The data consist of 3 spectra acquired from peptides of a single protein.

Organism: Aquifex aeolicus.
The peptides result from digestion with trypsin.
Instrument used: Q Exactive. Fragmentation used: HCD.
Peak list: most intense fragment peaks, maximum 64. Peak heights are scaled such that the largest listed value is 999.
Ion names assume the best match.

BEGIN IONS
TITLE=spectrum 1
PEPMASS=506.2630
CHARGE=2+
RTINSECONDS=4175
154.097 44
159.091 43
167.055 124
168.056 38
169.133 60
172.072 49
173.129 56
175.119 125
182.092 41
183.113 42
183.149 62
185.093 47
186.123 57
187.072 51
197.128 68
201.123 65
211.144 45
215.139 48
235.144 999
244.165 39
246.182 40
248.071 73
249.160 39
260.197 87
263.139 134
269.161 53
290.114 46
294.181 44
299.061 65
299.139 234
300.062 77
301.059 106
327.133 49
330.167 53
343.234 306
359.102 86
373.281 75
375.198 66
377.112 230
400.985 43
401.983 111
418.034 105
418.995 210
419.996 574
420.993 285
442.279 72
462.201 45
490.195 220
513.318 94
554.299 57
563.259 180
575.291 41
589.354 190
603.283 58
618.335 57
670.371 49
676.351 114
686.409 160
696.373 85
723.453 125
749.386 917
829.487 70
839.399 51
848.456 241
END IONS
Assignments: 235.144 (a2); 260.197 (y2); 263.139 (b2); 330.167 (int(SEL)); 359.102 (int(C[Carbamidomethyl]SE-H2O)); 373.281 (y3); 375.198 (y6^2); 377.112 (int(C[Carbamidomethyl]SE)); 490.195 (int(C[Carbamidomethyl]SEL)); 589.354 (y5); 749.386 (y6); 848.456 (y7)
Peptide: YVC[Carbamidomethyl]SELLK (confident)

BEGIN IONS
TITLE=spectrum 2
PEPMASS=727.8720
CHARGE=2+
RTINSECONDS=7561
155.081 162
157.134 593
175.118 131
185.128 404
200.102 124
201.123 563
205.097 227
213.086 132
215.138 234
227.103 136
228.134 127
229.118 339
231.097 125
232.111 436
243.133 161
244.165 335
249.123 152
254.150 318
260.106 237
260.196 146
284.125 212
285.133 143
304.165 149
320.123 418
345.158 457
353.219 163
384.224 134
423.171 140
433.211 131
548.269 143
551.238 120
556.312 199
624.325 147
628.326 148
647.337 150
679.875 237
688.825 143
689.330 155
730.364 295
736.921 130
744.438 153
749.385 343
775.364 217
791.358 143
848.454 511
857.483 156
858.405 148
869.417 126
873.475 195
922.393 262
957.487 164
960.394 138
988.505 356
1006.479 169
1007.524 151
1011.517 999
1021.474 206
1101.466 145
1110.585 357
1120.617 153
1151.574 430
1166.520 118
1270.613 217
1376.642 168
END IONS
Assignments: 157.134 (a2); 185.128 (b2); 260.196 (y2); 345.158 (b3); 423.171 (int(C[Carbamidomethyl]VY)); 749.385 (y6); 848.454 (y7); 1011.517 (y8); 1110.585 (y9); 1270.613 (y10)
Peptide: ALC[Carbamidomethyl]VYVC[Carbamidomethyl]SELLK (confident)

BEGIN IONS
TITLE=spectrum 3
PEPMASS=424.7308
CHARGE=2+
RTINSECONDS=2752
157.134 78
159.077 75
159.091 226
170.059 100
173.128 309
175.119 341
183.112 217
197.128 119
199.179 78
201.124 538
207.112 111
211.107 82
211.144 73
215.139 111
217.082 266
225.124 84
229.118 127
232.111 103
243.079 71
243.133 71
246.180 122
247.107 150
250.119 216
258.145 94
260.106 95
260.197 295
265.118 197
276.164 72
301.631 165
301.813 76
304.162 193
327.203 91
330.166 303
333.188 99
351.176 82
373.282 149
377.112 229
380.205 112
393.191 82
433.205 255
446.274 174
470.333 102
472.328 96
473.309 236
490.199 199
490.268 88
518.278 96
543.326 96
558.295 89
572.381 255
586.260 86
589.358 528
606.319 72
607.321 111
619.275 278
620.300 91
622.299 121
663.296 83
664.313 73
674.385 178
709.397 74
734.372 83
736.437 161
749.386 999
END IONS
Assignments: 232.111 (a2); 260.106 (b2); 260.197 (y2); 330.166 (int(SEL)); 373.282 (y3); 377.112 (int(C[Carbamidomethyl]SE)); 490.199 (int(C[Carbamidomethyl]SEL)); 589.358 (y5); 749.386 (y6)
Peptide: VC[Carbamidomethyl]SELLK (fairly confident)

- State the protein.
  Ferredoxin oxidoreductase 1 subunit ForD (forD1, O67251).

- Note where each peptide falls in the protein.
  ALCVYVCSELLK (50-61), YVCSELLK (54-61), VCSELLK (55-61).

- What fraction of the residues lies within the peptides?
  15% of the protein: 12 of 79 residues.